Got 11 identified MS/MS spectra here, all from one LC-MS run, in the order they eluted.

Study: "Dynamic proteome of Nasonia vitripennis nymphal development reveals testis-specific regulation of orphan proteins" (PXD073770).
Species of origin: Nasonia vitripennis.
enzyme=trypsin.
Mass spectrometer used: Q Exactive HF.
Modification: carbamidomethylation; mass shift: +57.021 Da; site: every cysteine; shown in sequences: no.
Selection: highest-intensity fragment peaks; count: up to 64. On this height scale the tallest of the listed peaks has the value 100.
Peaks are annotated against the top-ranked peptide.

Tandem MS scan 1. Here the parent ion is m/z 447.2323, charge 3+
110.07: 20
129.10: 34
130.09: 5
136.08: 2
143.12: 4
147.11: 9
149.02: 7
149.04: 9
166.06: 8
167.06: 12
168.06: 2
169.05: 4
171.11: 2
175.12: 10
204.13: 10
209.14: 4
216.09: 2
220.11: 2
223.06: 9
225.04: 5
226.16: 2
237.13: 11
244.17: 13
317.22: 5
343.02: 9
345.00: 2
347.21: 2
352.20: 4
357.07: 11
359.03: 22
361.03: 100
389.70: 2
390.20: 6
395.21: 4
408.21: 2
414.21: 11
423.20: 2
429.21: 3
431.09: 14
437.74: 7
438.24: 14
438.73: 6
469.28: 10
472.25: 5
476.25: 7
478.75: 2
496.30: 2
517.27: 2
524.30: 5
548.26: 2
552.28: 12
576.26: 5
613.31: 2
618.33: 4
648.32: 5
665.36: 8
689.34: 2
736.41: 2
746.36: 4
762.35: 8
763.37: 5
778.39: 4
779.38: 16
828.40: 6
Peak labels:
mz,ion
175.12,y1
347.21,y3
476.25,y4
613.31,y5
828.40,y7
478.75,y8²⁺
552.28,y9²⁺
414.21,y10³⁺
237.13,b2
209.14,a2
110.07,Imm-H
Rank 1: VHFKNTHETAR
Posterior probability: 0.90
Could also be: -
Error: -3.1 ppm
Explained intensity: 16%
Backbone bonds with an ion: 8 of 10
Observed mass: 1338.675 Da

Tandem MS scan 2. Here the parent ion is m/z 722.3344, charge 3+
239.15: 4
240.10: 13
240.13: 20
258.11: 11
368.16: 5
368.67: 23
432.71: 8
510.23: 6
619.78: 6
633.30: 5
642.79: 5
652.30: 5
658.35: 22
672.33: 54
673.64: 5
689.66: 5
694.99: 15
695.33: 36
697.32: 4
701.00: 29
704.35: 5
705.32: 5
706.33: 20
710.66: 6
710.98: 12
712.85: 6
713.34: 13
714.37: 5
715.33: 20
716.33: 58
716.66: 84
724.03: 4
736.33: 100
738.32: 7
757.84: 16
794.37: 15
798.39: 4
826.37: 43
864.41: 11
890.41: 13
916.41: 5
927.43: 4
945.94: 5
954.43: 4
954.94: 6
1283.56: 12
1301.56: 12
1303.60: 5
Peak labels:
mz,ion
510.23,y4
736.33,y6
368.67,y6²⁺
864.41,y7
432.71,y7²⁺
619.78,y11²⁺
757.84,y13²⁺
826.37,y14²⁺
890.41,y15²⁺
954.43,y16²⁺
258.11,b2
798.39,b6
927.43,b7
1301.56,b11
715.33,b12²⁺
672.33,y6-CH4SO
1303.60,y12-CH4SO
794.37,y14-CH4SO²⁺
945.94,y16-NH3²⁺
240.10,b2-H2O
368.16,b3-H2O
633.30,b5-H2O
1283.56,b11-H2O
642.79,b11-NH3²⁺
706.33,b12-H2O²⁺
716.33,parent-H2O³⁺
716.66,parent-NH3³⁺
Rank 1: EQQKHFETSGEKPETM[Oxidation]SR
Posterior probability: 0.99
Could also be: -
Error: -1.9 ppm
Explained intensity: 72%
Backbone bonds with an ion: 9 of 17
Observed mass: 2163.981 Da

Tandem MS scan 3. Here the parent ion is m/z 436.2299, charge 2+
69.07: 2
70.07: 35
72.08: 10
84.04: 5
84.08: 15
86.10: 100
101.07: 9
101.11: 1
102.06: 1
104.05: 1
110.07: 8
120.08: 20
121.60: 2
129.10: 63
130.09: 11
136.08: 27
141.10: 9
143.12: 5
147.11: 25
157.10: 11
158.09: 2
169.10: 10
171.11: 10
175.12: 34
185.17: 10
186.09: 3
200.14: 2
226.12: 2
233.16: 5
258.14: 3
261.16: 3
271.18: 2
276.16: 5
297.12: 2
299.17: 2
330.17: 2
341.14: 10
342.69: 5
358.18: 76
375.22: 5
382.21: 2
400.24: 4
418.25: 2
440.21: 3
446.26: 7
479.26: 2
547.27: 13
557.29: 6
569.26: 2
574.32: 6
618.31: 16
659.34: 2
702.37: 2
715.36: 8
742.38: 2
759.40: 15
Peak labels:
mz,ion
147.11,y1
276.16,y2
375.22,y3
547.27,y5
618.31,y6
715.36,y7
358.18,y7²⁺
157.10,b2
382.21,b5
130.09,y1-NH3
258.14,y2-H2O
129.10,a2
141.10,int(PA-CO)
169.10,int(PA)
226.12,int(PAG)
341.14,int(PAGD)
440.21,int(PAGDV)
569.26,int(PAGDVE)
70.07,Imm-P
72.08,Imm-V
84.04,Imm-E-H2O
84.08,Imm-K-NH3
101.11,Imm-K
102.06,Imm-E
Rank 1: GVPAGDVEK
Posterior probability: 0.99
Could also be: -
Error: +0.6 ppm
Explained intensity: 53%
Backbone bonds with an ion: 7 of 8
Observed mass: 870.445 Da
Probable second peptide in the scan: IGQQGLEK, 2+, precursor 436.75. Ions: b2 171.11, b3 299.17, y4 446.26, y5 574.32, y6 702.37, y7 759.40

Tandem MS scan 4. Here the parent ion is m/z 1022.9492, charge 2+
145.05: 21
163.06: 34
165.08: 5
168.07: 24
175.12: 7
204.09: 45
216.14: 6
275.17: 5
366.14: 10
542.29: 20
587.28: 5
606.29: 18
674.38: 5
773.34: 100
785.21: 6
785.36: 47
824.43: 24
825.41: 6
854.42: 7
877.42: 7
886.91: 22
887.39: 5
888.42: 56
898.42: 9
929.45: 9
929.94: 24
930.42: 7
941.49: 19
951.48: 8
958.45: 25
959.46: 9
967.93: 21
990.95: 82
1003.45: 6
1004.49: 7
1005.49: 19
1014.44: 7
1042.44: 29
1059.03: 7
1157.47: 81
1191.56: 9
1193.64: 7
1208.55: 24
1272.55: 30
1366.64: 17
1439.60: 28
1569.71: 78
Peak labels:
mz,ion
275.17,y3
606.29,y6
888.42,y9
1003.45,y10
1272.55,y13
773.34,b7
1042.44,b10
1157.47,b11
1439.60,b14
542.29,y6-CH4SO
824.43,y9-CH4SO
1208.55,y13-CH4SO
990.95,parent-CH4SO²⁺
1014.44,parent-NH3²⁺
Rank 1: ADSVREDPGDDPNAPSM[Oxidation]GAK
Posterior probability: 0.90
Could also be: -
Error: +1.7 ppm
Explained intensity: 49%
Backbone bonds with an ion: 5 of 19
Observed mass: 2043.884 Da

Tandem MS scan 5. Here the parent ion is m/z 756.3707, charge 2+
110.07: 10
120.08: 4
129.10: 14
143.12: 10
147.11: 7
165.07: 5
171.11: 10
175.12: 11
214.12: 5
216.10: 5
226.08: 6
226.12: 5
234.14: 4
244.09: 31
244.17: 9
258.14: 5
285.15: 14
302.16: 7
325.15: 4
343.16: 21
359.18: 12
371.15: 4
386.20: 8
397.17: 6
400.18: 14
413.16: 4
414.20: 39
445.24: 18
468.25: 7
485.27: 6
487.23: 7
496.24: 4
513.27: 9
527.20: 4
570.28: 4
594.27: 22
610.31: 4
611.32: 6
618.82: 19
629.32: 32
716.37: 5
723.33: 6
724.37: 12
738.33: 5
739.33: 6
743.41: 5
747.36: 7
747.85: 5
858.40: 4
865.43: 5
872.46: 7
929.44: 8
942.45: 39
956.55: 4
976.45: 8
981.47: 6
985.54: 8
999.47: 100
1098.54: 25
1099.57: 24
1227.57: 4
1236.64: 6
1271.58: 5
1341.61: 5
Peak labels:
mz,ion
147.11,y1
234.14,y2
445.24,y4
629.32,y6
942.45,y9
999.47,y10
1098.54,y11
171.11,b2
285.15,b3
414.20,b4
513.27,b5
570.28,b6
129.10,y1-H2O
611.32,y6-H2O
981.47,y10-H2O
397.17,b4-NH3
496.24,b5-NH3
143.12,a2
386.20,a4
485.27,a5
747.36,parent-H2O²⁺
214.12,int(VN)
216.10,int(NE-CO)
226.08,int(NE-H2O)
244.09,int(NE)
325.15,int(VNE-H2O)
343.16,int(VNE)
371.15,int(GPSE)
400.18,int(NEVG)
Rank 1: AVNEVGPSEPSPNSK
Posterior probability: 0.99
Could also be: -
Error: +0.3 ppm
Explained intensity: 63%
Backbone bonds with an ion: 9 of 14
Observed mass: 1510.727 Da

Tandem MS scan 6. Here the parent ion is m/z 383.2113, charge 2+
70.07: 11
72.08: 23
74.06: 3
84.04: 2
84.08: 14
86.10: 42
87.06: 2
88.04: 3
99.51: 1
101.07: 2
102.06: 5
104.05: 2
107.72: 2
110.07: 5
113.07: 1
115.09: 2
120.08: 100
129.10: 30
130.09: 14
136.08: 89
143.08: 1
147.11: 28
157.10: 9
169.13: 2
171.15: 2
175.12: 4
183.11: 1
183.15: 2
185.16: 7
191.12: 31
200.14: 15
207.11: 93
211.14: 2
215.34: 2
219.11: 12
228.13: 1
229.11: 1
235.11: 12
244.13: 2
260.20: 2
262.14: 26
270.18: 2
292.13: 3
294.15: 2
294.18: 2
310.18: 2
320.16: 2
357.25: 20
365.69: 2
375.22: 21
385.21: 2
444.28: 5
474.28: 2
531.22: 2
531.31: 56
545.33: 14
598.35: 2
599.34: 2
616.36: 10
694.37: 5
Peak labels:
mz,ion
147.11,y1
262.14,y2
375.22,y3
531.31,y5
694.37,y6
235.11,b2
292.13,b3
129.10,y1-H2O
130.09,y1-NH3
244.13,y2-H2O
207.11,a2
157.10,int(GV)
270.18,int(GVL)
385.21,int(GVLD)
72.08,Imm-V
84.08,Imm-K-NH3
86.10,Imm-L/I
88.04,Imm-D
136.08,Imm-Y
Rank 1: AYGVLDK
Posterior probability: 0.99
Could also be: -
Error: +1.6 ppm
Explained intensity: 62%
Backbone bonds with an ion: 6 of 6
Observed mass: 764.408 Da
Probable second peptide in the scan: FATSPLK, 2+, precursor 382.22. Ions: b2 219.11, y2 260.20, b3 320.16, y3 357.25, y4 444.28, y5 545.33, y6 616.36

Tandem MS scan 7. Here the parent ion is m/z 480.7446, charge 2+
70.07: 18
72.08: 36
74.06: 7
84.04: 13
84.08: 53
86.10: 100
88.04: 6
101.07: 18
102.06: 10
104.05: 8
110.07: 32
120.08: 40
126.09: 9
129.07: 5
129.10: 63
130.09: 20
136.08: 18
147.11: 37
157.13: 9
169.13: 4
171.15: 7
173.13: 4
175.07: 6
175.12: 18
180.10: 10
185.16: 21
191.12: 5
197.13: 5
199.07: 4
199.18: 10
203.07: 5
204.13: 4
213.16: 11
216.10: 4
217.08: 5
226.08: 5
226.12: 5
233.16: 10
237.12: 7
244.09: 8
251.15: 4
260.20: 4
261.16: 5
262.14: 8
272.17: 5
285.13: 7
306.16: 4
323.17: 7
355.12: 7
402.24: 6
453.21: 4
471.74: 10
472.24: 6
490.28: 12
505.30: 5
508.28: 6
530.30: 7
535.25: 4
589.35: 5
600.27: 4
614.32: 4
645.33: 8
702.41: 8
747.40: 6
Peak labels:
mz,ion
147.11,y1
262.14,y2
508.28,y4
645.33,y5
323.17,y5²⁺
203.07,b2
453.21,b4
600.27,b5
129.10,y1-H2O
130.09,y1-NH3
88.04,a1
175.07,a2
471.74,parent-H2O²⁺
251.15,int(LH)
72.08,Imm-V
84.08,Imm-K-NH3
86.10,Imm-L/I
110.07,Imm-H
120.08,Imm-F
Rank 1: DSLHFVDK
Posterior probability: 0.99
Could also be: -
Error: +3.5 ppm
Explained intensity: 56%
Backbone bonds with an ion: 6 of 7
Observed mass: 959.475 Da

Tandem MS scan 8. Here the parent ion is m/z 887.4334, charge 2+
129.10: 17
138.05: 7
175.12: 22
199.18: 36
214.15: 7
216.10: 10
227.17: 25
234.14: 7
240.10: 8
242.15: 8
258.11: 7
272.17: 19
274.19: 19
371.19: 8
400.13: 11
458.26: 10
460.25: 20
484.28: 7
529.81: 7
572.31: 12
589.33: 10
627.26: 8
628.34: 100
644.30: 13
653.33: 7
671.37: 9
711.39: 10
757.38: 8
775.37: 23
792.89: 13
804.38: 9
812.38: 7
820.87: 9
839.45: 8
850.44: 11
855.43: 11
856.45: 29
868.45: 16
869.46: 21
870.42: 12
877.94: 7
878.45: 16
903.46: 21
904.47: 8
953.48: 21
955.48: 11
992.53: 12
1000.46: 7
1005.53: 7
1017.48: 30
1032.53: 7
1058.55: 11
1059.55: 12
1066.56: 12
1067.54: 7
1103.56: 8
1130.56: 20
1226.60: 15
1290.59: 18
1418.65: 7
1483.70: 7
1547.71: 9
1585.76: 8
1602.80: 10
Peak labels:
mz,ion
175.12,y1
274.19,y2
460.25,y4
628.34,y6
775.37,y7
1017.48,y9
1130.56,y10
1290.59,y11
1418.65,y12
227.17,b2
484.28,b4
953.48,y9-CH4SO
1066.56,y10-CH4SO
1226.60,y11-CH4SO
1483.70,y13-CH4SO
199.18,a2
855.43,parent-CH4SO²⁺
240.10,int(EQ-H2O)
258.11,int(EQ)
371.19,int(IEQ)
Rank 1: IIEQCLNQM[Oxidation]PAGEVR
Posterior probability: 0.99
Could also be: -
Error: -1.5 ppm
Explained intensity: 47%
Backbone bonds with an ion: 10 of 14
Observed mass: 1772.852 Da

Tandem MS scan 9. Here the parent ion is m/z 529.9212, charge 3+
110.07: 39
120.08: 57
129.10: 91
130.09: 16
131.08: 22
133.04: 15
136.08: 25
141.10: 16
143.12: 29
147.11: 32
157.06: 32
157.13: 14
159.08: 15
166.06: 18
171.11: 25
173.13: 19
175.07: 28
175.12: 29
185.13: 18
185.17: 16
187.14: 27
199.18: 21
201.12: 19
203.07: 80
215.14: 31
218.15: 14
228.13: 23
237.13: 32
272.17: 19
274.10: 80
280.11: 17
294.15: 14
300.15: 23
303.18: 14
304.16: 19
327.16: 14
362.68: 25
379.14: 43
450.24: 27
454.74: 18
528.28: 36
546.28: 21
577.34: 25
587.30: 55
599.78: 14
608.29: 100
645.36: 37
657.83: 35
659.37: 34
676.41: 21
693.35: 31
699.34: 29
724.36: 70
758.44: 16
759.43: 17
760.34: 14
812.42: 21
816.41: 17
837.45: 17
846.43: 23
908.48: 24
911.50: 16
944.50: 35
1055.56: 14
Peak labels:
mz,ion
175.12,y1
303.18,y3
450.24,y4
587.30,y5
294.15,y5²⁺
724.36,y6
362.68,y6²⁺
837.45,y7
908.48,y8
454.74,y8²⁺
1055.56,y9
528.28,y9²⁺
608.29,y10²⁺
657.83,y11²⁺
693.35,y12²⁺
203.07,b2
274.10,b3
599.78,y10-NH3²⁺
175.07,a2
143.12,int(AV-CO)
157.13,int(AI-CO)
171.11,int(AV)
185.13,int(AI)
379.14,int(CFA)
110.07,Imm-H
120.08,Imm-F
133.04,Imm-C(cam)
Rank 1: SDAVCFAIHHFAGR
Posterior probability: 0.99
Could also be: -
Error: +0.3 ppm
Explained intensity: 52%
Backbone bonds with an ion: 11 of 13
Observed mass: 1586.742 Da

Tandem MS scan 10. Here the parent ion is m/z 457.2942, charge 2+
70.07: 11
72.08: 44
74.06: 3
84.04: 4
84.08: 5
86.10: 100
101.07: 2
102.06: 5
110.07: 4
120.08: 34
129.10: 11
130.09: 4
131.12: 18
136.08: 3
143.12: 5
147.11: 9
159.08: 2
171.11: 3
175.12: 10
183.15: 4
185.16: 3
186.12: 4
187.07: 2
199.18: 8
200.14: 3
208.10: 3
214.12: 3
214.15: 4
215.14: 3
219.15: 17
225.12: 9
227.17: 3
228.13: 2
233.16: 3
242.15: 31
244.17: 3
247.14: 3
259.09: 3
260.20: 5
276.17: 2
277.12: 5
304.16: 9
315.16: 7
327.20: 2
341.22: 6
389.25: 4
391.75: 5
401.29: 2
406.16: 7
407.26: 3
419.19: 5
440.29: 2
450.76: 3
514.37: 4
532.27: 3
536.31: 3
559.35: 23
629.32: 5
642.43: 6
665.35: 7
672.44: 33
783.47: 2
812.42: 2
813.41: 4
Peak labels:
mz,ion
175.12,y1
276.17,y2
389.25,y3
559.35,y5
672.44,y6
242.15,b2
783.47,y7-NH3
391.75,y7-H2O²⁺
225.12,b2-NH3
214.15,a2
143.12,int(IG-CO)
171.11,int(IG)
199.18,int(LL-CO)
215.14,int(LT)
227.17,int(LL)
74.06,Imm-T
84.04,Imm-Q-NH3
86.10,Imm-L/I
101.07,Imm-Q
Rank 1: LQIGLLTR
Posterior probability: 0.85
Could also be: LQLLWLK (prob. 0.10)
More than one peptide fits the precursor and some of the fragments.
Error: -2.0 ppm
Explained intensity: 46%
Backbone bonds with an ion: 5 of 7
Observed mass: 912.574 Da
Probable second peptide in the scan: VFEEFLK, 2+, precursor 456.25. Ions: y1 147.11, b2 247.14, y2 260.20, y3 407.26, y4 536.31, y5 665.35, y6 812.42

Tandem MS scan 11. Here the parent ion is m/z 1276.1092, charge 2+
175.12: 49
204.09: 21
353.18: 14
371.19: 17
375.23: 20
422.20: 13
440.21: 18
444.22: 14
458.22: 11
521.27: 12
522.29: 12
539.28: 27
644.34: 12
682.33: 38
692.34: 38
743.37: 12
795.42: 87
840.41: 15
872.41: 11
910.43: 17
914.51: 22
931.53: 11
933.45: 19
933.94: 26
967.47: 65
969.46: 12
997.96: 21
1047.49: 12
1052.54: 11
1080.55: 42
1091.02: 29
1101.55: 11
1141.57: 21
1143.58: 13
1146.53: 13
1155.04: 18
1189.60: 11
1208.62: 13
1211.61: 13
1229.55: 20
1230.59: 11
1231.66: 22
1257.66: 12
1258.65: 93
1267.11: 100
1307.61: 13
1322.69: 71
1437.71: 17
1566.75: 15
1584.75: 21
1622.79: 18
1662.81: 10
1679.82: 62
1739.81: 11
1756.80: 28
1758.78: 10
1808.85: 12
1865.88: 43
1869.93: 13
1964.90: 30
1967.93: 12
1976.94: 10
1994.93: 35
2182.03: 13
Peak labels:
mz,ion
175.12,y1
375.23,y3
522.29,y4
682.33,y5
795.42,y6
910.43,y7
967.47,y8
1080.55,y9
1322.69,y11
1437.71,y12
1622.79,y14
1679.82,y15
840.41,y15²⁺
1808.85,y16
1865.88,y17
933.45,y17²⁺
1994.93,y18
997.96,y18²⁺
1047.49,y19²⁺
1091.02,y20²⁺
1155.04,y21²⁺
371.19,b3
458.22,b4
872.41,b8
1584.75,b15
1756.80,b17
1662.81,y15-NH3
1146.53,y21-NH3²⁺
353.18,b3-H2O
440.21,b4-H2O
539.28,b5-H2O
1566.75,b15-H2O
1267.11,parent-H2O²⁺
Rank 1: ELQSVEGEGGQDNKLGDICFSLR
Posterior probability: 0.99
Could also be: -
Error: +0.7 ppm
Explained intensity: 64%
Backbone bonds with an ion: 18 of 22
Observed mass: 2550.204 Da